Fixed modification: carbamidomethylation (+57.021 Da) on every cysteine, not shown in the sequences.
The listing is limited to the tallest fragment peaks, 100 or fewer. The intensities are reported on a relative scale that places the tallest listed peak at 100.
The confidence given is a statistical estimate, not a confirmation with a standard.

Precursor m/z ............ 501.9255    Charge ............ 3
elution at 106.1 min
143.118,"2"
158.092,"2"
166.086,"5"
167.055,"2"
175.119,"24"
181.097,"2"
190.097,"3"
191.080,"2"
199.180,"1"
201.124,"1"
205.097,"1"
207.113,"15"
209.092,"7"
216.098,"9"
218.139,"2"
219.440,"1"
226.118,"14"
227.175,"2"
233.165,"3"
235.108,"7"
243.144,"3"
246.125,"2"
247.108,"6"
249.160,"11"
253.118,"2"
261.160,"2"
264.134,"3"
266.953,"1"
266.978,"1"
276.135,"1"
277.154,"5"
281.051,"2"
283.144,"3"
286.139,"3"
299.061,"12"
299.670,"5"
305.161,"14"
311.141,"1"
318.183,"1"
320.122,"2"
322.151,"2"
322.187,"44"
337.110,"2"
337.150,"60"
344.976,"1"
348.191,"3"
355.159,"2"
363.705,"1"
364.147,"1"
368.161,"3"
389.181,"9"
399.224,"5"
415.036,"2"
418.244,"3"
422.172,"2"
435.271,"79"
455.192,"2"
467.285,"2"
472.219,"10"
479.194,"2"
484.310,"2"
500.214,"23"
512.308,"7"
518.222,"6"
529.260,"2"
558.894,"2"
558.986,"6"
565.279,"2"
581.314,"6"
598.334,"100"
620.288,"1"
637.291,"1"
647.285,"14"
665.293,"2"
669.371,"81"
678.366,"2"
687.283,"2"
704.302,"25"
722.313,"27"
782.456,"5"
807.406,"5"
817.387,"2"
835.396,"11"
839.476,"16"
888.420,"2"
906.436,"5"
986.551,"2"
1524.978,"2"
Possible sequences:
#1 EPQYFGLAYLFR | 0.99
Modified residues: none; Bonds covered: 9 of 11; Precursor neutral mass: 1502.755 Da; Stretches of unproven order: E1-Q3
Peak labels: 158.092 -> y1-17, 175.119 -> y1, 205.097 -> internal FG, 207.113 -> internal AY-28, 209.092 -> b2-18, 218.139 -> y3(2+), 226.118 -> internal PQ, 233.165 -> internal LF-28, 235.108 -> internal AY, 249.160 -> internal YL-28, 261.160 -> internal LF, 277.154 -> internal YL, 283.144 -> internal YF-28, 299.670 -> y4(2+), 305.161 -> y2-17, 311.141 -> internal YF, 318.183 -> internal FGL, 322.187 -> y2, 337.150 -> b3-18, 348.191 -> internal LAY, 355.159 -> b3, 368.161 -> internal YFG, 389.181 -> internal PQY, 418.244 -> y3-17, 435.271 -> y3, 500.214 -> b4-18, 518.222 -> b4, 598.334 -> y4, 647.285 -> b5-18, 665.293 -> b5, 669.371 -> y5, 704.302 -> b6-18, 722.313 -> b6, 782.456 -> y6, 807.406 -> a7, 817.387 -> b7-18, 835.396 -> b7, 839.476 -> y7, 888.420 -> b8-18, 906.436 -> b8, 986.551 -> y8

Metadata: The sample material stems from Homo sapiens. Recorded for this sample: strain: NB4; material: cells; medium: RPMI-1640; method: label-free nanoLC-MS/MS, Q Exactive, Top10 HCD. Fragment ions were generated by HCD.